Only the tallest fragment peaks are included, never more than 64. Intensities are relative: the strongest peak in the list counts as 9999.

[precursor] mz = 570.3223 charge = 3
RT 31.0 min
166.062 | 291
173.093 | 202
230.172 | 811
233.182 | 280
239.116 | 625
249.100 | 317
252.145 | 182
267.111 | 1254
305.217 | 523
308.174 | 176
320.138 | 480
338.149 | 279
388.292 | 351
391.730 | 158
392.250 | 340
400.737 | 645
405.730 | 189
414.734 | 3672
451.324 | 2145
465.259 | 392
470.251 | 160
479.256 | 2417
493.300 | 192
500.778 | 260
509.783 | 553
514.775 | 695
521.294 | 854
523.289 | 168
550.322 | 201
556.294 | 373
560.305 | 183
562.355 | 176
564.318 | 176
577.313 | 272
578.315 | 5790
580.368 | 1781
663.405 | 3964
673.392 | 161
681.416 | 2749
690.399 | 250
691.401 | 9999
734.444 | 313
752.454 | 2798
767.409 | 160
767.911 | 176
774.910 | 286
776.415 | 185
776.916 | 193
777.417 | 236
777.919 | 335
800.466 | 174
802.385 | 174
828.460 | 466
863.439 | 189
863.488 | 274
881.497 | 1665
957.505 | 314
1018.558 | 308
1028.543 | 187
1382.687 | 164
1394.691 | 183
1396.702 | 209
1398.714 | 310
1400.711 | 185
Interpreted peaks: 173.093 = AT internal, 239.116 = HE-CO internal, 249.100 = HE-H2O internal, 267.111 = HE internal, 305.217 = cleaved tag, 308.174 = GIH internal, 320.138 = HEA-H2O internal, 338.149 = HEA internal, 392.250 = b1+, 405.730 = b5-H2O++, 414.734 = b5++, 451.324 = y1+, 470.251 = b6-H2O++, 479.256 = b6++, 493.300 = a2+, 500.778 = y6-H2O++, 509.783 = y6++, 514.775 = b7++, 521.294 = b2+, 550.322 = a3+, 556.294 = b8-H2O++, 560.305 = b3-H2O+, 562.355 = y2-H2O+, 564.318 = parent-H2O+++, 578.315 = b3+, 580.368 = y2+, 663.405 = y3-H2O+, 673.392 = b4-H2O+, 681.416 = y3+, 691.401 = b4+, 734.444 = y4-H2O+, 752.454 = y4+, 800.466 = a5+, 828.460 = b5+, 863.488 = y5-H2O+, 881.497 = y5+, 957.505 = b6+, 1018.558 = y6+, 1028.543 = b7+
Matches:
1. (tmtpro)-SEGIHEATEK(tmtpro) (99%)
Calculated mass: 1707.9289 Da
Explained intensity: 87%
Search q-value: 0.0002
Species: Mus musculus

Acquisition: The sample was prepared from Mus musculus. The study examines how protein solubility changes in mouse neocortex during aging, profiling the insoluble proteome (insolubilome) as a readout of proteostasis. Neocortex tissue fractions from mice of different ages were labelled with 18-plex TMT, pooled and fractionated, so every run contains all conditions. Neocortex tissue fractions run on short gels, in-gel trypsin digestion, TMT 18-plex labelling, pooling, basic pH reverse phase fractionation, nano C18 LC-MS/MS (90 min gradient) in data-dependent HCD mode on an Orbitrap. Experimental condition: run type: fraction series; material: neocortex; fraction: basic pH fraction 42. Digest: trypsin. The instrument was Orbitrap Exploris 480, and the fragmentation method was HCD.